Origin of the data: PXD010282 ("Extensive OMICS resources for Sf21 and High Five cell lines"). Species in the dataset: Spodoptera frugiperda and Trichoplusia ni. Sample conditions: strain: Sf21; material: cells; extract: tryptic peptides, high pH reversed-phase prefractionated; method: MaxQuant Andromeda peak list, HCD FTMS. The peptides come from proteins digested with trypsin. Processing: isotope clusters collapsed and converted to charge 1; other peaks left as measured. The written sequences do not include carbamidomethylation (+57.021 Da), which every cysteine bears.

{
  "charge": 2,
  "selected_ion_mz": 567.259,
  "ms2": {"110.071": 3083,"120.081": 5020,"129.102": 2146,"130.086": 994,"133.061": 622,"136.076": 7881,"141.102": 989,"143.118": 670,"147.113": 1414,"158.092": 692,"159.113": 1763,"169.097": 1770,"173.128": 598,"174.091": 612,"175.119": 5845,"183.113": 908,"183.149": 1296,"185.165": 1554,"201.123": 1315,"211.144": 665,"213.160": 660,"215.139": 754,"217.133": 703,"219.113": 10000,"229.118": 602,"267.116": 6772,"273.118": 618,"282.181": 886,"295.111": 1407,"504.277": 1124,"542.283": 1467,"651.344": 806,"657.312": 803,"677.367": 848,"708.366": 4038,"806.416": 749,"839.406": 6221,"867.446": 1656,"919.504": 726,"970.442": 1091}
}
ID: YMMGFTLDR (confidence 0.99)
Modified residues: none | Calculated monoisotopic mass: 1132.5045 Da | Share of listed intensity explained: 54% | Bonds covered: 6 of 8 | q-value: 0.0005 | Order not shown by the fragments: T6-D8
Ion assignments:
m/z 175.119: y1
m/z 504.277: y4
m/z 651.344: y5
m/z 708.366: y6
m/z 839.406: y7
m/z 970.442: y8
m/z 295.111: b2
m/z 158.092: y1-17
m/z 273.118: y2-17
m/z 267.116: a2
m/z 201.123: internal LD-28
m/z 215.139: internal TL
m/z 229.118: internal LD
m/z 120.081: imm(F)
m/z 136.076: imm(Y)